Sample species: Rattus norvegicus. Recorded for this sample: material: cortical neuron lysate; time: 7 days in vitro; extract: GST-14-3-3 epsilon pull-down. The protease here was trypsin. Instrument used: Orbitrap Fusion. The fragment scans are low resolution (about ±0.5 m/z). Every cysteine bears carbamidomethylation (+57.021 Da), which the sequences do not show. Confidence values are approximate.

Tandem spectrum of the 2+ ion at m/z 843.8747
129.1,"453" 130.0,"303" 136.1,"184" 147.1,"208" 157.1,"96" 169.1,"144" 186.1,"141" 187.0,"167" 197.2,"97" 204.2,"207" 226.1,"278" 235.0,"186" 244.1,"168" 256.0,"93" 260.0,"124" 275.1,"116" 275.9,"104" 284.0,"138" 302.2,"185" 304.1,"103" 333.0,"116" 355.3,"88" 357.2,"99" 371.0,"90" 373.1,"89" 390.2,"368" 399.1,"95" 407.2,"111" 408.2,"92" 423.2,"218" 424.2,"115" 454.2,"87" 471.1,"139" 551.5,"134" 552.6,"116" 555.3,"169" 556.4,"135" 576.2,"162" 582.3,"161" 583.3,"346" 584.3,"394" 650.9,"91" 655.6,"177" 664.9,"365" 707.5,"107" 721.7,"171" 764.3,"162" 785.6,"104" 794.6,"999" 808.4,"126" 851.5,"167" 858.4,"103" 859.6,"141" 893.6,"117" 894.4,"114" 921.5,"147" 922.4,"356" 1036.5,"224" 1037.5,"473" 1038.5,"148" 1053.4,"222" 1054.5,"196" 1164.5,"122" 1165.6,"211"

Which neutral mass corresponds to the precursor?
Computed: 1685.735 Da. Method: (m/z − 1.00728) × 2.

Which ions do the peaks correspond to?
147.1 y1 +K, 204.2 y2 +G, 275.1 y3 +A, 390.2 y4 +D, 576.2 y6 +SV, 764.3 y8 +GM, 851.5 y9 +S, 922.4 y10 +A, 1053.4 y11 +M, 794.6 y16++, 187.0 b2 +VS, 302.2 b3 +D, 129.1 y1-H2O, 186.1 y2-H2O, 373.1 y4-NH3, 1164.5 y12-NH3, 169.1 b2-H2O, 284.0 b3-H2O

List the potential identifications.
VSDFGQMASGMSVDAGK
Est. probability: 99%

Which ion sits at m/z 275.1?
m/z 275.1 is identified as y3, representing the last 3 residues (AGK), charge 1+.

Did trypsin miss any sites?
Missed cleavages: none.

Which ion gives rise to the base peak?
You are looking at y16++ at m/z 794.6, which corresponds to the last 16 residues (SDFGQMASGMSVDAGK), charge 2+.